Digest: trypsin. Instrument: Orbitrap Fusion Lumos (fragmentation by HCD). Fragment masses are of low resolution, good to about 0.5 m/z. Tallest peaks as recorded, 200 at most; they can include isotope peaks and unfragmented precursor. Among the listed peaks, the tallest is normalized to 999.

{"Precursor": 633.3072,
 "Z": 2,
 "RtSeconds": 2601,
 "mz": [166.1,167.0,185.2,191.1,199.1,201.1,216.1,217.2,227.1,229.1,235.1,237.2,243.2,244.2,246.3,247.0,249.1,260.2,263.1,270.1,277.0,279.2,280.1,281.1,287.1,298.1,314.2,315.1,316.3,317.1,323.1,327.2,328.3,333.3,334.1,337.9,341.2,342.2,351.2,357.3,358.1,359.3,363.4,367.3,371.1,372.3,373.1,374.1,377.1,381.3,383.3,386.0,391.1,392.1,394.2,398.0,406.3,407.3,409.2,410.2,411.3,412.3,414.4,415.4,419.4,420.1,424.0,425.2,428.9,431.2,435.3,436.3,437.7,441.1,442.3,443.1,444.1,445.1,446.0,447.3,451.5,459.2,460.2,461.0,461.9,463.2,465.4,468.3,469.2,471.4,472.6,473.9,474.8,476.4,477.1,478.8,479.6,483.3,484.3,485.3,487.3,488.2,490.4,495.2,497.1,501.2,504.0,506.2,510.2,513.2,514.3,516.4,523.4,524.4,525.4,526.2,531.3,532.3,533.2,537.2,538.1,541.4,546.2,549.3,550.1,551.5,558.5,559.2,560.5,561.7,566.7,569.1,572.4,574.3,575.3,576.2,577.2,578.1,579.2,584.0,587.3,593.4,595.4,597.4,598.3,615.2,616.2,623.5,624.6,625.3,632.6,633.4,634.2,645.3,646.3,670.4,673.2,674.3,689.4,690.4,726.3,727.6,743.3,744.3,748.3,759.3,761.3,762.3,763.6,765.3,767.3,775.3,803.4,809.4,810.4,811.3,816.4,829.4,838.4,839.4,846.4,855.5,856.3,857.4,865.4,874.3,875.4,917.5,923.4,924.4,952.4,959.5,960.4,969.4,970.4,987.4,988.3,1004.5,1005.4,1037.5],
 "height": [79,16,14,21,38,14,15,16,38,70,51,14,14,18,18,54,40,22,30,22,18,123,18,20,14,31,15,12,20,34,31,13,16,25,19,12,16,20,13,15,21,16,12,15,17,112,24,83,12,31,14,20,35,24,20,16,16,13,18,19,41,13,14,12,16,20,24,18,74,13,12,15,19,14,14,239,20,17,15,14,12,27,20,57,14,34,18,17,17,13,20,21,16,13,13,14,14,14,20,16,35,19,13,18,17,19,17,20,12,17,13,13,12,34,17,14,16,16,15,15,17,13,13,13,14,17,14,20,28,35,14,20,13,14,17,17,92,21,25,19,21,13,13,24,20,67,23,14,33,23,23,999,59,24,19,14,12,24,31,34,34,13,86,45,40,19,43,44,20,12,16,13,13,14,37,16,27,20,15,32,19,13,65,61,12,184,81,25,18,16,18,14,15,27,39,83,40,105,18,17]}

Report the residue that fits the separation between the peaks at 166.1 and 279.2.
Peak-to-peak difference 113.1; matches leucine or isoleucine (L/I), residue mass 113.1.

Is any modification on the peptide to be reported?
The answer is yes: oxidation on M3.

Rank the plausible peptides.
ADM[+15.9949]ENPSLLLF
How sure: 99%

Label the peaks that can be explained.
mz,ion
874.3,b8+
279.2,y2+
577.2,b5+
743.3,b7-H2O+
987.4,b9+
875.4,b8+ 13C
166.1,y1+
856.3,b8-H2O+
761.3,b7+
988.3,b9+ 13C
970.4,b9-NH3+
487.3,y4-H2O+
463.2,b4+
624.6,p-H2O++
689.4,y6+
969.4,b9-H2O+
674.3,b6+
578.1,b5+ 13C
559.2,b5-H2O+
574.3,y5-H2O+

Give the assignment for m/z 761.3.
The ion observed at m/z 761.3 is b7+. It represents the first 7 residues (ADMENPS), charge 1+.

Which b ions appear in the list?
b4, b5, b6, b7, b8 and b9.